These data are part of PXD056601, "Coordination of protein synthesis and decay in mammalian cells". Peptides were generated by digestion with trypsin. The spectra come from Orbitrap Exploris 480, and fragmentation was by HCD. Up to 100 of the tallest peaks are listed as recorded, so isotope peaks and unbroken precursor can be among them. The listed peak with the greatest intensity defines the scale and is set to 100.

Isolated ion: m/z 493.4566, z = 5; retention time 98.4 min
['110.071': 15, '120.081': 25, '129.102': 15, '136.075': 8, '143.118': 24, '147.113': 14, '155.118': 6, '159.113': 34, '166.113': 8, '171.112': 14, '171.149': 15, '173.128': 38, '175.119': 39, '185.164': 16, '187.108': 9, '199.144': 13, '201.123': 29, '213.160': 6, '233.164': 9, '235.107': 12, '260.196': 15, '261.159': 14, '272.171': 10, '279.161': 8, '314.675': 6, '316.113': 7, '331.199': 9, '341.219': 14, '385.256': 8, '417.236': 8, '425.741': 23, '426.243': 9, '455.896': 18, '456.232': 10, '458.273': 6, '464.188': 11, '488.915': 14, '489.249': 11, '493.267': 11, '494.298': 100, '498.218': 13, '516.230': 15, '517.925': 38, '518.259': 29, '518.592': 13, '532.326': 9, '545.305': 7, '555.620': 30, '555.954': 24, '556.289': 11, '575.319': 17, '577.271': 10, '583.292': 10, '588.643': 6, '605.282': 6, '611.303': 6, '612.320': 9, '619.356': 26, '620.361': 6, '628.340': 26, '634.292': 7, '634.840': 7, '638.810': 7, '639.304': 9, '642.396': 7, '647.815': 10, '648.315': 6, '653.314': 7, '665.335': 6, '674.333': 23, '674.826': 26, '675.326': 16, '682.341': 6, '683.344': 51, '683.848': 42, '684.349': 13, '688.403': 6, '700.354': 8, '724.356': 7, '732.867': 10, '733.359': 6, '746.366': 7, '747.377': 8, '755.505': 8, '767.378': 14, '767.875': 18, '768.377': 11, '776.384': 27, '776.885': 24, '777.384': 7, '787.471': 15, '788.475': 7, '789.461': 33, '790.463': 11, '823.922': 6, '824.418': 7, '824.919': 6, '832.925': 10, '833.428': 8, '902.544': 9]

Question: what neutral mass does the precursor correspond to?
2462.247 Da, obtained as 5 × (m/z − 1.00728).

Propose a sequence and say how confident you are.
TVEDAIAVLSVAEEADRHPERR
Confidence: 99%

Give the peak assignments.
y1 175.119
y2^2 166.113
y4^2 279.161
y6^2 425.741
y9^2 583.292
y10^2 647.815
y11^3 455.896
y12^2 732.867
y12^3 488.915
y13^2 776.384
y13^3 517.925
y14^2 832.925
y14^3 555.620
y15^3 588.643
y16^3 612.320
b2 201.123
b5 516.230
b7 700.354
y10-H2O^2 638.810
y10-NH3^2 639.304
y11-H2O^2 674.333
y11-NH3^2 674.826
y12-NH3^2 724.356
y13-H2O^2 767.378
y13-NH3^2 767.875
y14-H2O^2 823.922
y14-NH3^2 824.418
b5-H2O 498.218
b6-H2O 611.303
b7-H2O 682.341
a2 173.128
int. AV-CO 143.118
int. SV-CO 159.113
int. AV 171.112
int. VL-CO 185.164
int. SV 187.108
int. VL 213.160
int. EDA 316.113
H immonium 110.071
y6^2 isotope 426.243
y11^3 isotope 456.232
y12^3 isotope 489.249
y13^3 isotope 518.259
y13^3 2nd isotope 518.592
y14^3 isotope 555.954
y14^3 2nd isotope 556.289
y10^2 isotope 648.315
y11-NH3^2 isotope 675.326
y13-NH3^2 isotope 768.377
y13^2 isotope 776.885
y13^2 2nd isotope 777.384
y14-NH3^2 isotope 824.919
y14^2 isotope 833.428

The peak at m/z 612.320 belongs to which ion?
The signal at m/z 612.320 corresponds to y16^3, namely the last 16 residues (AVLSVAEEADRHPERR), charge 3+.

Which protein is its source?
Coiled-coil domain-containing protein 124 (Ccdc124, Q9D8X2), residues 141 to 162.

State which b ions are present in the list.
b2, b5 and b7.